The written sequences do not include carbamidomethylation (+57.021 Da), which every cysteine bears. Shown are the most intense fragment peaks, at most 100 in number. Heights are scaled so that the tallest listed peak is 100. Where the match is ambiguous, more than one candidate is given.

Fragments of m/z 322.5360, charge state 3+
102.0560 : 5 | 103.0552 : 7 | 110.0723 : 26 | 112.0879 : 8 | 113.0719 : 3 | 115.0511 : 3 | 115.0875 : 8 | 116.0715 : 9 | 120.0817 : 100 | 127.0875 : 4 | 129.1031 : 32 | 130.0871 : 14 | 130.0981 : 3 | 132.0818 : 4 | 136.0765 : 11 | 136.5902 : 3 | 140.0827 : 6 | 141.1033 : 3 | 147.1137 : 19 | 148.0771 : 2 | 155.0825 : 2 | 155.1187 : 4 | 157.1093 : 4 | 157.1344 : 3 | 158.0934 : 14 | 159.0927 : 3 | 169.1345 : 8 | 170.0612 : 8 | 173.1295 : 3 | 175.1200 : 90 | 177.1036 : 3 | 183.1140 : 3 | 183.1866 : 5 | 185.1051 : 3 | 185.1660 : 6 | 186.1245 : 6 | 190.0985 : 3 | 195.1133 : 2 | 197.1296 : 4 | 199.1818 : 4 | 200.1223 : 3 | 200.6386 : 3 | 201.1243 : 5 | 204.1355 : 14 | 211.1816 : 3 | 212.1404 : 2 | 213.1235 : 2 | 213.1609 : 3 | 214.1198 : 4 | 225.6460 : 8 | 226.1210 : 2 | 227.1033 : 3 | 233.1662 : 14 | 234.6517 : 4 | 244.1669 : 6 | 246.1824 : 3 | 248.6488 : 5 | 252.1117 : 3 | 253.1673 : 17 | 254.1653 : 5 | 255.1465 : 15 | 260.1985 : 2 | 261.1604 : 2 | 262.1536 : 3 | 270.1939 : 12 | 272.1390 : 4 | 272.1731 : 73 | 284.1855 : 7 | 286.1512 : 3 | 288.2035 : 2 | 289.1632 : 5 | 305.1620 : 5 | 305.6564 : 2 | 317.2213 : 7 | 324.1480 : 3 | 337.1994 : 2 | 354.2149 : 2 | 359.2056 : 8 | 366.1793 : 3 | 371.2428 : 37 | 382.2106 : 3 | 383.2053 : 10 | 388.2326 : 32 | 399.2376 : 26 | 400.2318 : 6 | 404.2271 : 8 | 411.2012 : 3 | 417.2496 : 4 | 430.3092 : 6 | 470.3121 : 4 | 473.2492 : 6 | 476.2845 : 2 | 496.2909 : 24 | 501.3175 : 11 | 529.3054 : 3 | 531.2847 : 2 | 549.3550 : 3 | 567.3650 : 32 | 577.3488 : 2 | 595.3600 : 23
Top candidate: LREPVVPR
How sure: near certain
PTMs: none | Chemical formula: C43H76N14O11 | Monoisotopic mass: 964.5818 Da | Share of listed intensity explained: 46% | Cleavages seen: 6 of 7 | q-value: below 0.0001 | Protein: Large ribosomal subunit protein uL29m (MRPL4, Q59RP7) | Protein's organism: Candida albicans | Observed mass: 964.586 Da | Order not fixed by the main ion series: L1-R2
Matched peaks:
102.06	E immonium
112.09	R-NH3 immonium
127.09	b2-NH3^2
136.59	y2^2
157.11	y1-H2O
158.09	y1-NH3
169.13	int(PV-CO)
175.12	y1
186.12	y3^2
197.13	int(PV)
200.12	b3^2
227.10	int(EP)
248.65	b4^2
253.17	b2-NH3
255.15	y2-NH3
270.19	b2
272.17	y2
284.19	y5^2
286.15	int(RE)
354.21	y3-NH3
371.24	y3
382.21	b3-NH3
383.21	int(REP)
399.24	b3
470.31	y4
496.29	b4
567.37	y5
577.35	b5-H2O
595.36	b5

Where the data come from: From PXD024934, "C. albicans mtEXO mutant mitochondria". Biological source: Candida albicans. Sample details: material: isolated mitochondria; extract: FASP trypsin digest. The enzyme used for digestion was trypsin. Spectra from LTQ Orbitrap Elite, fragmentation method HCD.